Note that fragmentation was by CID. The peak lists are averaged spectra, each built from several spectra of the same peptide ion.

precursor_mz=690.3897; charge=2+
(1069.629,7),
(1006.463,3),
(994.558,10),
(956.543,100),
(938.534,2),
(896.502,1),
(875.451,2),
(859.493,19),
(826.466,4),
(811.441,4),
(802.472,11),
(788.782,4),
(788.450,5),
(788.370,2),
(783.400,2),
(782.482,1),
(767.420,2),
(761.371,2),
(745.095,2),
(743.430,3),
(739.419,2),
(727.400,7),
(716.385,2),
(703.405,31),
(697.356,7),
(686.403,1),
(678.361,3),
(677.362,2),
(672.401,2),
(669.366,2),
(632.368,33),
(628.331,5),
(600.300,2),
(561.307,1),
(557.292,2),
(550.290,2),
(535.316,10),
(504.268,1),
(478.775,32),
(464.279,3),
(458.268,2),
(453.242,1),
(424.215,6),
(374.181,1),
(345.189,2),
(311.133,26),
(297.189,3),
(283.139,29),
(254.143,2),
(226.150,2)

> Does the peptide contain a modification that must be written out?
No, there is none to report.

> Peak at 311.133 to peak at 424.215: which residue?
The distance between the peaks is 113.082, which fits the residue mass of leucine or isoleucine (L/I), 113.084.

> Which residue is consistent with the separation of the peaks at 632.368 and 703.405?
The spacing comes out at 71.037. That corresponds to alanine (A), residue mass 71.037.

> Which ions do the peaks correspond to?
  254.143 internal PGV
  283.139 a2
  311.133 b2
  424.215 b3
  464.279 y4
  478.775 y10²⁺
  535.316 y5
  632.368 y6
  677.362 b6
  703.405 y7
  802.472 y8
  859.493 y9
  956.543 y10
  1069.629 y11

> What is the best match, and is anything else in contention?
FYLPGVAPAGFLK
Posterior probability: 99%